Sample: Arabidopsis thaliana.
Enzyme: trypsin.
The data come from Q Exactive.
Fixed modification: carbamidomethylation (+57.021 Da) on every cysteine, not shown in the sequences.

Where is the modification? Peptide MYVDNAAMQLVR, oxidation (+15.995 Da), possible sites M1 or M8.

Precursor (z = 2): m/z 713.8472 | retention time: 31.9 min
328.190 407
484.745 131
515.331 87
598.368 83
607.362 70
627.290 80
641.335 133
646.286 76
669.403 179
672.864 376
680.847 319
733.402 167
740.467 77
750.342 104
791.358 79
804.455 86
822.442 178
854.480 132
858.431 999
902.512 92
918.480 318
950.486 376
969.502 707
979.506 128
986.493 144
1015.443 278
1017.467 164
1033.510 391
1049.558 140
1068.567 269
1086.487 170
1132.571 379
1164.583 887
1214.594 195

With the modification at M8, the peptide reads MYVDNAAM[Oxidation]QLVR. There is a fit between y8 at 918.480, y9 at 1033.510 and y10 at 1132.571 and M8, and none between y8 at 918.480, y9 at 1033.510 and y10 at 1132.571 and M1.

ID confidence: secure
Identified fragments: 515.331: y4, 733.402: y6, 918.480: y8, 1033.510: y9, 1132.571: y10, 598.368: y5-CH4SO, 669.403: y6-CH4SO, 854.480: y8-CH4SO